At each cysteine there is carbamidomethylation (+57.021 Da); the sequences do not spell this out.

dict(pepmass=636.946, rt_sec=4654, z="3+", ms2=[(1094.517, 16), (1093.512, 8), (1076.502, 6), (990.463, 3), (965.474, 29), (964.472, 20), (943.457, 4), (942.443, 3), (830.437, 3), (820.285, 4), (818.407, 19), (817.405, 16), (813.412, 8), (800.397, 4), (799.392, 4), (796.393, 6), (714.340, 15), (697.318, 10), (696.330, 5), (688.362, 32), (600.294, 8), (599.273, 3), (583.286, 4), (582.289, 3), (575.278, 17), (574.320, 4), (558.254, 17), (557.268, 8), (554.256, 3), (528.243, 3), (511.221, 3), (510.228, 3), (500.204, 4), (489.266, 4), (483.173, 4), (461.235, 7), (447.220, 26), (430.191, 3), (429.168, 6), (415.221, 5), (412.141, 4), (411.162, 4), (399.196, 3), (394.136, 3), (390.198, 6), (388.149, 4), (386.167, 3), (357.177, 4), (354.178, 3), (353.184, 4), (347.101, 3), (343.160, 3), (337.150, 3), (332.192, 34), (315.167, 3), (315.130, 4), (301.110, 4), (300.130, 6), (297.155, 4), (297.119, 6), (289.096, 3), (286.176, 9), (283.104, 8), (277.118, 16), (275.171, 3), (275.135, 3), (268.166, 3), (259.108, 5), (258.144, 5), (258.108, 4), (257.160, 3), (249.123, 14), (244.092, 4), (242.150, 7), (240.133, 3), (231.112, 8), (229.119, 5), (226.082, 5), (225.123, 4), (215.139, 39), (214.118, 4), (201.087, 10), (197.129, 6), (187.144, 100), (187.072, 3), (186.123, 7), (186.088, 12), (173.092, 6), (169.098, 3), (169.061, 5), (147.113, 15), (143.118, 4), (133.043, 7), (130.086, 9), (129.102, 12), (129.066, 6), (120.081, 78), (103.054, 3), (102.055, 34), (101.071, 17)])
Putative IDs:
1. QMDVCADVCQQIAGGEK, good
Formula: C75H125N23O29S3; Calculated monoisotopic mass: 1907.8176 Da; Explained intensity: 14%; From protein: Phospho-2-dehydro-3-deoxyheptonate aldolase, Phe-sensitive (aroG, P0AB92); Taxon: Escherichia coli; Order taken from the database: Q1-V8, G14-E16
Explained peaks: 102.055: Imm-E, 101.071: a1, 147.113: y1, 129.102: y1-H2O, 130.086: y1-NH3, 813.412: y8-NH3, 133.043: Imm-C(cam), 461.235: y5, 390.198: y4, 258.144: y2-H2O, 574.320: y6, 990.463: y9, 315.167: y3-H2O, 830.437: y8
Likely interfering peptide: TLAEGQNVEFEIQDGQK, 3+, precursor 635.98. Ions: 215.139: b2, 275.171: y2, 286.176: b3, 332.192: y3, 415.221: b4, 447.220: y4, 575.278: y5, 688.362: y6, 714.340: b7, 817.405: y7, 964.472: y8, 1093.512: y9

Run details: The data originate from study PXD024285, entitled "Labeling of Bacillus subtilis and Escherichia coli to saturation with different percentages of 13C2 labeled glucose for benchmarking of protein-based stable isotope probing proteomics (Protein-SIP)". Organisms in this study: Escherichia coli and Bacillus subtilis subsp. subtilis 6051-HGW. Sample conditions: strain: K12; material: cells; medium: M9 minimal medium with glucose; treatment: glucose-2-13C labeling; dose: 0% 13C2 glucose (natural abundance). Digestion: trypsin. Measured on Q Exactive Plus (HCD).